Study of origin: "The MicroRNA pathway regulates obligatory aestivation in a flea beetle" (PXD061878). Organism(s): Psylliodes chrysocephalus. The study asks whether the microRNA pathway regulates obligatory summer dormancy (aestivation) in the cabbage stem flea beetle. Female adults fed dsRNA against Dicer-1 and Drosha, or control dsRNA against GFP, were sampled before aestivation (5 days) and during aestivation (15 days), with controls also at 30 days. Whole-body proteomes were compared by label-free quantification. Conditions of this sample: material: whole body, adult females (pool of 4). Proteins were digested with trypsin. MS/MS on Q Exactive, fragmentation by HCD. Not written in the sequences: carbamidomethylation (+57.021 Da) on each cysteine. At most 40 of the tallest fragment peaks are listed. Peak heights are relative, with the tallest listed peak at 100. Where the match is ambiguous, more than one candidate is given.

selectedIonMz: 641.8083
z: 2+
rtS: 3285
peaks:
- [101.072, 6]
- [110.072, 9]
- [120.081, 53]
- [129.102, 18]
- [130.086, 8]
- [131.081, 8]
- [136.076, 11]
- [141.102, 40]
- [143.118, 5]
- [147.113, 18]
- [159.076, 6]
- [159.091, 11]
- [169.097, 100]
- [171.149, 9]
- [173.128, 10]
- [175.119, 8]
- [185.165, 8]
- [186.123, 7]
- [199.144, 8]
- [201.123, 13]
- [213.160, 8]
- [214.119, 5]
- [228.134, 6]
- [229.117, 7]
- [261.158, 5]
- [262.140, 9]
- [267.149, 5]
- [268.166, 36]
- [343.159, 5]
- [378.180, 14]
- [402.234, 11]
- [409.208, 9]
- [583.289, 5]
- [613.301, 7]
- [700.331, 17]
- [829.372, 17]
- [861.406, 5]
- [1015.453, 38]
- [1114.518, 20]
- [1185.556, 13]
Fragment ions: y1 = 147.113, y2 = 262.140, y3 = 409.208, y5 = 613.301, y6 = 700.331, y7 = 829.372, y8 = 1015.453, y9 = 1114.518, y10 = 1185.556, b2 = 169.097, b3 = 268.166, b5 = 583.289, y1-H2O = 129.102, y1-NH3 = 130.086, a2 = 141.102, immonium F = 120.081, immonium W = 159.091
Peptide: PAVWESGFFDK - very high, 99%
Modifications: none; Calculated monoisotopic mass: 1281.6030 Da; Error: -0.7 ppm; Share of listed intensity explained: 70%; Bonds covered: 9 of 10; Protein match: Acetyl-CoA carboxylase (PSYICH_LOCUS350, A0A9P0CJ11); Neutral mass: 1281.602 Da; Peptide ends: one end was not made by the enzyme; Order not shown by the fragments: G7-F8